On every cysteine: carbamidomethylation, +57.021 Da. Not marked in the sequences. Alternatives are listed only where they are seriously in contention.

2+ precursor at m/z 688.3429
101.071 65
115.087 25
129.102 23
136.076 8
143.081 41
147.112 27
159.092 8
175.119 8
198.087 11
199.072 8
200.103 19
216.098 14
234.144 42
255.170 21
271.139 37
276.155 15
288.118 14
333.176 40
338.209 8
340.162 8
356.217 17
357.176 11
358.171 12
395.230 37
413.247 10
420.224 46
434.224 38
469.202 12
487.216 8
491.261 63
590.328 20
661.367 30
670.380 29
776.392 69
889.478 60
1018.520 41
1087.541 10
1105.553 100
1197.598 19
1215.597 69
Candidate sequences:
  AAQSEIDAVAWSK [confident, 99%]
Modifications: none; Formula: C60H94N16O21; Monoisotopic mass: 1374.6779 Da; Precursor error: -4.9 ppm; Share of listed intensity explained: 76%; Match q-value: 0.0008; Precursor neutral mass: 1374.671 Da; Residues whose order the peaks leave open: none
Assigned peaks:
101.071 65 Q immonium
115.087 25 a2
129.102 23 y1-H2O
136.076 8 ?
143.081 41 b2
147.112 27 y1
159.092 8 W immonium
175.119 8 ?
198.087 11 int. QS-H2O
199.072 8 ?
200.103 19 int. AQ
216.098 14 int. QS
234.144 42 y2
255.170 21 ?
271.139 37 b3
276.155 15 ?
288.118 14 ?
333.176 40 ?
338.209 8 ?
340.162 8 b4-H2O
356.217 17 ?
357.176 11 int. DAVA
358.171 12 b4
395.230 37 ?
413.247 10 ?
420.224 46 y3
434.224 38 ?
469.202 12 b5-H2O
487.216 8 b5
491.261 63 y4
590.328 20 y5
661.367 30 y6
670.380 29 ?
776.392 69 y7
889.478 60 y8
1018.520 41 y9
1087.541 10 y10-H2O
1105.553 100 y10
1197.598 19 ?
1215.597 69 y11-H2O

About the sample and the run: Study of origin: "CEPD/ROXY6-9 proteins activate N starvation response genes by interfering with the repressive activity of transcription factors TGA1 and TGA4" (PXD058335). Sample from Arabidopsis thaliana. Sample details: strain: Col-0; material: root; treatment: biotin 150 µM, 1 h; extract: streptavidin pull-down of biotinylated proteins. Enzymatic digestion was performed using trypsin. The instrument in this experiment was Q Exactive HF. These are deconvoluted peaks, so an ion of higher charge, the precursor included, can appear at its 1+ m/z.